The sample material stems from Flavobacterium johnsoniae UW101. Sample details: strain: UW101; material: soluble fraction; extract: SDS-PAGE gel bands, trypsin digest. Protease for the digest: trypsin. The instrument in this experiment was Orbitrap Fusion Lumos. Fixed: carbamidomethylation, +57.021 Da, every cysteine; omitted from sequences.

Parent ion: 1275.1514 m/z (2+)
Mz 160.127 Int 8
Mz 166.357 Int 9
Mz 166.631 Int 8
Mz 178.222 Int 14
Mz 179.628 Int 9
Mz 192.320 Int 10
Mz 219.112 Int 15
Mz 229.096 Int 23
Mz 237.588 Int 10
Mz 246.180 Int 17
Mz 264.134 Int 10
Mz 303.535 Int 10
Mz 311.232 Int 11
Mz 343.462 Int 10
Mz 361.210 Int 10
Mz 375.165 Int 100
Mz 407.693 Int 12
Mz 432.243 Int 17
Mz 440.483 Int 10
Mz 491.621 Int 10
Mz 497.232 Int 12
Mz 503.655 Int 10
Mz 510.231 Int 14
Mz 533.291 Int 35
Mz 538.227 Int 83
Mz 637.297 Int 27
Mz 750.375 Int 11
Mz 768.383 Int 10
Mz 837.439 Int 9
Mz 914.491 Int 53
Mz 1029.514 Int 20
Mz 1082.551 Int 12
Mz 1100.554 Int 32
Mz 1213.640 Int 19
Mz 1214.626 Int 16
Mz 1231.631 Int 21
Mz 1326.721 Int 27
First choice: [Acetyl]-GFQYVLDGSTLLLADGPNITADVK
Probability correct: 90%
Elemental formula: C115H181N27O38; Calculated mass: 2548.3061 Da; Precursor mass error: -7.0 ppm; Bond coverage: 13 of 23; Protein's organism: Flavobacterium johnsoniae; Precursor neutral mass: 2548.288 Da; Order not fixed by the main ion series: G1-Q3, D7-L11, G16-I19, V23-K24
Peak labels: 246.180 -> y2, 361.210 -> y3, 432.243 -> y4, 533.291 -> y5, 914.491 -> y9, 1029.514 -> y10, 1100.554 -> y11, 1213.640 -> y12, 1326.721 -> y13, 375.165 -> b3, 538.227 -> b4, 637.297 -> b5, 750.375 -> b6, 1082.551 -> y11-H2O, 229.096 -> b2-H2O, 219.112 -> a2, 510.231 -> a4